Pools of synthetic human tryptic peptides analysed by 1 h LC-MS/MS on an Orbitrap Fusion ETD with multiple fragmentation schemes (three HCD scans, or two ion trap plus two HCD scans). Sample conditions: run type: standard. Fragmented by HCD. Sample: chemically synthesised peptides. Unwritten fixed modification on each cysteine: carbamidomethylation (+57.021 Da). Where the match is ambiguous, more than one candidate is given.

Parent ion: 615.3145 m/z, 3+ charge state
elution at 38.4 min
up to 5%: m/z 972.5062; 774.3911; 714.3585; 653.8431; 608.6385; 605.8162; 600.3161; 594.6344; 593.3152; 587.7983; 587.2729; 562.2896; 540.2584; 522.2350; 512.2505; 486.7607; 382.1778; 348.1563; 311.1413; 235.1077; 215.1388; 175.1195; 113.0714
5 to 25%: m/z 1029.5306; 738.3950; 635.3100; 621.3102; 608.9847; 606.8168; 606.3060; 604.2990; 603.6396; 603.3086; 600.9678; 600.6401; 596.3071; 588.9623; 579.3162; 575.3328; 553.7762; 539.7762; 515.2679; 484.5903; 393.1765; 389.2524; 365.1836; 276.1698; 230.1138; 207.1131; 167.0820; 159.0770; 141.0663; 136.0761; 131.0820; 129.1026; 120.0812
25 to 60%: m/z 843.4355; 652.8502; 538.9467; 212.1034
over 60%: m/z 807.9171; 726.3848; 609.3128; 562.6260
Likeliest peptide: GTAYFFKGPHYWITR, 0.99
Elemental formula: C91H122N22O20; Calculated monoisotopic mass: 1842.9206 Da; Share of listed intensity explained: 80%; Cleavages seen: 13 of 14; Observed mass: 1842.922 Da; Stretches of unproven order: P9-H10
Annotation:
- immonium F, 120.0812
- a2, 131.0820
- immonium Y, 136.0761
- b2-H2O, 141.0663
- b2, 159.0770
- y1, 175.1195
- int AY-CO, 207.1131
- b3-H2O, 212.1034
- int IT, 215.1388
- b3, 230.1138
- int AY, 235.1077
- y2, 276.1698
- int YF, 311.1413
- a4, 365.1836
- int AYF, 382.1778
- y3, 389.2524
- b4, 393.1765
- y7^2, 486.7607
- y8^2, 515.2679
- b5-H2O, 522.2350
- y12^3, 538.9467
- b10^2, 553.7762
- y13^3, 562.6260
- y4, 575.3328
- y9^2, 579.3162
- y14^3, 596.3071
- prec-H2O^3, 609.3128
- b11^2, 635.3100
- y10^2, 652.8502
- y11^2, 726.3848
- y5, 738.3950
- y12^2, 807.9171
- y13^2, 843.4355
- y7, 972.5062
- y8, 1029.5306